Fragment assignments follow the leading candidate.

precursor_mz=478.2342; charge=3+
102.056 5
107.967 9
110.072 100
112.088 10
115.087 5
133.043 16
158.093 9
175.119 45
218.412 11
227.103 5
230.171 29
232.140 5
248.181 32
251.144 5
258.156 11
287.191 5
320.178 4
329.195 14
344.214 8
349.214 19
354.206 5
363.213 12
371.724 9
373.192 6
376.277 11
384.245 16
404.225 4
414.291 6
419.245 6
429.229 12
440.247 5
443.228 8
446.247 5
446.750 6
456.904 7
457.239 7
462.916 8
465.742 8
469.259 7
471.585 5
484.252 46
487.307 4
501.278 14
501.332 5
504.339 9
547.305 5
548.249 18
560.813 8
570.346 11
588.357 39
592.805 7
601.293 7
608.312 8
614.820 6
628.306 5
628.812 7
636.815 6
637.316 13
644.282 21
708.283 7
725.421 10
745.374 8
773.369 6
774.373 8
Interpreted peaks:
175.119,y1
548.249,y4
708.283,y5
414.291,b2
501.332,b3
588.357,b4
725.421,b5
363.213,b5 2+
443.228,b6 2+
158.093,y1-NH3
258.156,y2-CH4SO
484.252,y4-CH4SO
644.282,y5-CH4SO
570.346,b4-H2O
354.206,b5-H2O 2+
456.904,prec-CH4SO 3+
102.056,Imm-E
110.072,Imm-H
112.088,Imm-R-NH3
133.043,Imm-C(cam)
230.171,whole tag
457.239,prec-CH4SO 3+ M+1
Candidate: (tmt)-ALSSHC(cam)PEM(ox)R
Match confidence: probable
Other contenders: (tmt)-ALSSHC(cam)P(ox)EMR (unlikely)
These differ only in where the modification sits.
Mods: a TMT 6/10/11-plex tag on the N-terminus, carbamidomethylation on C6 and oxidation on M9; Theoretical neutral mass: 1431.6802 Da; Intensity explained: 55%; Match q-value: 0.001; From protein: Beta-1,4-glucuronyltransferase 1 (B4gat1, D3ZHA1); Taxon: Rattus norvegicus; Peptide ends: one end was not made by the enzyme; Order not fixed by the main ion series: A1-L2, P7-M9

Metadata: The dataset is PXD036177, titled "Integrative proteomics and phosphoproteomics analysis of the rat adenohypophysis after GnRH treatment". Sample origin: Rattus norvegicus. Recorded for this sample: material: adenohypophysis; multiplexed conditions: negative control and GnRH (gonadorelin) treated. Digestion enzyme: trypsin. Mass spectrometer Q Exactive HF, fragmentation HCD.